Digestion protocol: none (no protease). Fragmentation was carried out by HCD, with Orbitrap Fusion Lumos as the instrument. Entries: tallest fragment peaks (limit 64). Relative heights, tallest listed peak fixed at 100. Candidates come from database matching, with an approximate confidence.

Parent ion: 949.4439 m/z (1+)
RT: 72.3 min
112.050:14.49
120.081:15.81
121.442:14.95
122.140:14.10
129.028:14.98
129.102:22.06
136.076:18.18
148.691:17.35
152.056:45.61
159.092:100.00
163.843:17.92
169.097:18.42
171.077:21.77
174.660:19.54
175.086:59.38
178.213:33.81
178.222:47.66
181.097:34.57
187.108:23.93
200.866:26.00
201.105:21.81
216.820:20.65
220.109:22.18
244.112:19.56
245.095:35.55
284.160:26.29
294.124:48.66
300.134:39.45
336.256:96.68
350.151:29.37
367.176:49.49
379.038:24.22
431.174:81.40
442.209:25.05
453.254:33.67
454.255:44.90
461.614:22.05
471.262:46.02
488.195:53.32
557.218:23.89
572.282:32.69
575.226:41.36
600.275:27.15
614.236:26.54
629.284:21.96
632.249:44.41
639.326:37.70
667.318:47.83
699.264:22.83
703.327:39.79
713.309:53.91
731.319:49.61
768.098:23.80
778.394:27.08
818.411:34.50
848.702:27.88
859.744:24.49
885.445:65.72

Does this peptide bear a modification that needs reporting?
Yes (oxidation on M1).

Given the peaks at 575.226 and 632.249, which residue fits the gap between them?
For a gap of 57.023, the match is glycine (G), with residue mass 57.021.

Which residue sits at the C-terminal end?
L/I (leucine or isoleucine).

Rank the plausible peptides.
#1 M[Oxidation]PWGSGVSI (98%)

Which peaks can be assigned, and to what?
imm. W 159.092 | b2-CH4SO 181.097 | b2 245.095 | b3-CH4SO 367.176 | b3 431.174 | b4 488.195 | b5-H2O 557.218 | b5 575.226 | b6-H2O 614.236 | b6 632.249 | b7-CH4SO 667.318 | a7 703.327 | b7-H2O 713.309 | b7 731.319 | precursor-CH4SO 885.445

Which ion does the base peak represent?
m/z 159.092 is labelled imm. W, which refers to the immonium ion of tryptophan.

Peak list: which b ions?
b2, b3, b4, b5, b6 and b7.